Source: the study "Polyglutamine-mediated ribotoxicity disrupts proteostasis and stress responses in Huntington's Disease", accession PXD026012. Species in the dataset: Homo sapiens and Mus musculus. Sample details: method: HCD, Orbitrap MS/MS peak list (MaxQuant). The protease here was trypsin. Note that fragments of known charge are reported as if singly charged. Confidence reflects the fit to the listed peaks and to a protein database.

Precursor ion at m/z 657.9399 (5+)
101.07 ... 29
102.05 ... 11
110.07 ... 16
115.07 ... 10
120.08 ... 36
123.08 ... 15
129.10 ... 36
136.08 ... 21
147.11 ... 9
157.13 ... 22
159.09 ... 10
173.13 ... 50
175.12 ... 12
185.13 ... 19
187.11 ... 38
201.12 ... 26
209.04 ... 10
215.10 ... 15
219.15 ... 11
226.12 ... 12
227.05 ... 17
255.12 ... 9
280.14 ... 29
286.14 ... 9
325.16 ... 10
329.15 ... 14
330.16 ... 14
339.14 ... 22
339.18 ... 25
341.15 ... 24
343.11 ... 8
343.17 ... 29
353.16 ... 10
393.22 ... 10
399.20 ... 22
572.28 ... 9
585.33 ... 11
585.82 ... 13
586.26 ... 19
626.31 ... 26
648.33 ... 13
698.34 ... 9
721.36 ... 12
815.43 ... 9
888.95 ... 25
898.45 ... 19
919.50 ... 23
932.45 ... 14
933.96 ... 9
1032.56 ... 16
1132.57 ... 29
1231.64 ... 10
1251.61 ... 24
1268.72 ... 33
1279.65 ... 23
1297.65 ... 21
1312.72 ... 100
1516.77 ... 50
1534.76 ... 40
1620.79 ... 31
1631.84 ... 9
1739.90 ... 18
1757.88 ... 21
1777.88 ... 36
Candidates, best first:
1. GTLKGHNGWVTQIATTPQFPDM(ox)ILSASRDK - low, 60%
Precursor neutral mass: 3284.663 Da
Annotation:
101.07 ... 29 = Imm-Q
102.05 ... 11 = unknown
110.07 ... 16 = Imm-H
115.07 ... 10 = unknown
120.08 ... 36 = Imm-F
123.08 ... 15 = unknown
129.10 ... 36 = y1-H2O
136.08 ... 21 = unknown
147.11 ... 9 = y1
157.13 ... 22 = unknown
159.09 ... 10 = Imm-W
173.13 ... 50 = unknown
175.12 ... 12 = unknown
185.13 ... 19 = unknown
187.11 ... 38 = unknown
201.12 ... 26 = unknown
209.04 ... 10 = unknown
215.10 ... 15 = unknown
219.15 ... 11 = unknown
226.12 ... 12 = unknown
227.05 ... 17 = unknown
255.12 ... 9 = unknown
280.14 ... 29 = unknown
286.14 ... 9 = unknown
325.16 ... 10 = unknown
329.15 ... 14 = unknown
330.16 ... 14 = unknown
339.14 ... 22 = unknown
339.18 ... 25 = unknown
341.15 ... 24 = unknown
343.11 ... 8 = unknown
343.17 ... 29 = unknown
353.16 ... 10 = unknown
393.22 ... 10 = unknown
399.20 ... 22 = unknown
572.28 ... 9 = unknown
585.33 ... 11 = unknown
585.82 ... 13 = unknown
586.26 ... 19 = unknown
626.31 ... 26 = unknown
648.33 ... 13 = unknown
698.34 ... 9 = y12²⁺
721.36 ... 12 = unknown
815.43 ... 9 = unknown
888.95 ... 25 = unknown
898.45 ... 19 = unknown
919.50 ... 23 = unknown
932.45 ... 14 = unknown
933.96 ... 9 = unknown
1032.56 ... 16 = unknown
1132.57 ... 29 = unknown
1231.64 ... 10 = unknown
1251.61 ... 24 = unknown
1268.72 ... 33 = unknown
1279.65 ... 23 = b12
1297.65 ... 21 = unknown
1312.72 ... 100 = unknown
1516.77 ... 50 = unknown
1534.76 ... 40 = unknown
1620.79 ... 31 = y14
1631.84 ... 9 = unknown
1739.90 ... 18 = unknown
1757.88 ... 21 = unknown
1777.88 ... 36 = unknown